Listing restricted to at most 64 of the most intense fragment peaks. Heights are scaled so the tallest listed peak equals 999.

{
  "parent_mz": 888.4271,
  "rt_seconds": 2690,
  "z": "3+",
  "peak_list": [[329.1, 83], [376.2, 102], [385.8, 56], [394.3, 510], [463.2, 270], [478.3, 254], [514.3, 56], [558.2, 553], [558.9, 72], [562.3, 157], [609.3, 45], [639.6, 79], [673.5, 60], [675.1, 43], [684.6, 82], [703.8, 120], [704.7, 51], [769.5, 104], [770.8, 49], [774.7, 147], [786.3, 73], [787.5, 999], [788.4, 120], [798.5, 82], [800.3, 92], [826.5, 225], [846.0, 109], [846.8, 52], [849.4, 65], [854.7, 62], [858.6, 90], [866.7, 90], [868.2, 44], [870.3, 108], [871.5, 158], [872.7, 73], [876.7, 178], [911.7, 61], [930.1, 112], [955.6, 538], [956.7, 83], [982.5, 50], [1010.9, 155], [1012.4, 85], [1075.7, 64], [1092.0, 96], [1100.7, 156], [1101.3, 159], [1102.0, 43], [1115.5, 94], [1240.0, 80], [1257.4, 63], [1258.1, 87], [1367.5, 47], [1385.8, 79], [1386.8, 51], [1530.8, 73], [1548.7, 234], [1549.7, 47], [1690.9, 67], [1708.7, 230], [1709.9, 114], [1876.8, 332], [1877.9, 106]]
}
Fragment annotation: 376.2 is y1, 394.3 is y5(2+), 463.2 is y2, 478.3 is y7(2+), 514.3 is b5, 558.2 is y8(2+), 562.3 is y3, 673.5 is y4-NH3, 684.6 is b15-H2O(2+), 703.8 is y11(2+), 769.5 is y12(2+) or y5-H2O, 774.7 is b16(2+), 787.5 is y5, 788.4 is y5+i, 826.5 is y14(2+), 846.0 is b17-H2O(2+), 854.7 is b17(2+), 858.6 is y6, 868.2 is y15-H2O(2+), 876.7 is y15(2+), 930.1 is b19-H2O(2+), 955.6 is y7, 956.7 is y7+i, 982.5 is y17(2+), 1010.9 is y18(2+), 1012.4 is b10, 1075.7 is y19(2+), 1092.0 is b22-H2O(2+), 1101.3 is b22(2+), 1115.5 is y8, 1385.8 is b15, 1386.8 is b15+i, 1548.7 is b16, 1549.7 is b16+i, 1708.7 is b17, 1709.9 is b17+i, 1876.8 is b19, 1877.9 is b19+i
Best match: LLDGDEGPNTGGMGAYC[+57.0215]PAPQVSK[+229.1629]
Reliability: almost certain, 99%
Calculated mass: 2662.2570 Da
Cleavages seen: 14 of 23
From protein: Trifunctional purine biosynthetic protein adenosine-3 (Gart, Q64737)
Position in protein: 221-244
Organism: Mus musculus
Measured neutral mass: 2662.259 Da

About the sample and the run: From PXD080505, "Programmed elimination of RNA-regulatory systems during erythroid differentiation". Organisms in this study: Homo sapiens and Mus musculus. Sample details: material: sorted blood reticulocytes; method: TMT multiplexed, SPS-MS3 with FAIMS; fraction: BPRP fraction 09. The protease here was trypsin. Ion dissociation was performed by CID. Fragment masses are of low resolution, good to about 0.5 m/z.